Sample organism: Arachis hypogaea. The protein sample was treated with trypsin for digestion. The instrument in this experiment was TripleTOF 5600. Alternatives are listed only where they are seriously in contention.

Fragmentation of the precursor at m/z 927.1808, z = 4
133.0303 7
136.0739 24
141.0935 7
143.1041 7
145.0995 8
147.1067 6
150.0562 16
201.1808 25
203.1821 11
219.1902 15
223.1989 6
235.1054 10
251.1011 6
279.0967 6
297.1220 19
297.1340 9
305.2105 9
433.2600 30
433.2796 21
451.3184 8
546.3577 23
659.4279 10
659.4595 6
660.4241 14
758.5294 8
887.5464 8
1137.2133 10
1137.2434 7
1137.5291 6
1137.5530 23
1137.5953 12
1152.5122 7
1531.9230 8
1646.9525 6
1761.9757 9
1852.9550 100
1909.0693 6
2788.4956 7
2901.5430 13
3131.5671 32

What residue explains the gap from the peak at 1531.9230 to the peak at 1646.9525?
They sit 115.0295 apart, and that matches aspartate (D) (residue mass 115.0269).

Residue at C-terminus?
M, that is, methionine.

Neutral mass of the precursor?
From (m/z − 1.00728) × 4 we get 3704.694 Da.

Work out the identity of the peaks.
mz,ion
150.0562,y1+
297.1220,y2+
433.2796,b1+
546.3577,b2+
659.4279,b3+
887.5464,b5+
660.4241,b6++
1531.9230,b8+
1646.9525,b9+
1761.9757,b10+
1909.0693,b11+
2901.5430,b20+
3131.5671,b22+
1137.2133,b24+++
136.0739,imm. Y
305.2105,intact tag
1137.5530,b24+++ iso1

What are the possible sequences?
(itraq8)-QLIVEK(itraq8)PDDDFASSDRYEALDDYDFM (very strong)